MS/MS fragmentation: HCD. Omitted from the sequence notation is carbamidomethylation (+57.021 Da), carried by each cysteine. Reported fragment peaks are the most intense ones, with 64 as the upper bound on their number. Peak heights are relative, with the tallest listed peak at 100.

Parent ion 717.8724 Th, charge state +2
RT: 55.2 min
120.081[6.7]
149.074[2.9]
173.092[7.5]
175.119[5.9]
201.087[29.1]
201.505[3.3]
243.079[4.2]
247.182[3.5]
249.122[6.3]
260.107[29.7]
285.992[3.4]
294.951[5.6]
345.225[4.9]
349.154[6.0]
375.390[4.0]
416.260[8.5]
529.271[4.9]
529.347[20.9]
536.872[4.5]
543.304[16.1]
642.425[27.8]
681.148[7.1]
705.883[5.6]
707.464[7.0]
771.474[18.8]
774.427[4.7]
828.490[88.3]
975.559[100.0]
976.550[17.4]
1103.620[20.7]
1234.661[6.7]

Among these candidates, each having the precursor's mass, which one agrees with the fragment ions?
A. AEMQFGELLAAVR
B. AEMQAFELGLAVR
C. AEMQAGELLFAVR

A.

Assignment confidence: 99%
Fragment ions: y9+ at 975.559, y8+ at 828.490, internal MQ at 260.107, b2+ at 201.087, y6+ at 642.425, y5+ at 529.347, y10+ at 1103.620, y7+ at 771.474, y10-H2O++ at 543.304, y4+ at 416.260, a2+ at 173.092, y11+ at 1234.661, Imm-F at 120.081, y1+ at 175.119, y3+ at 345.225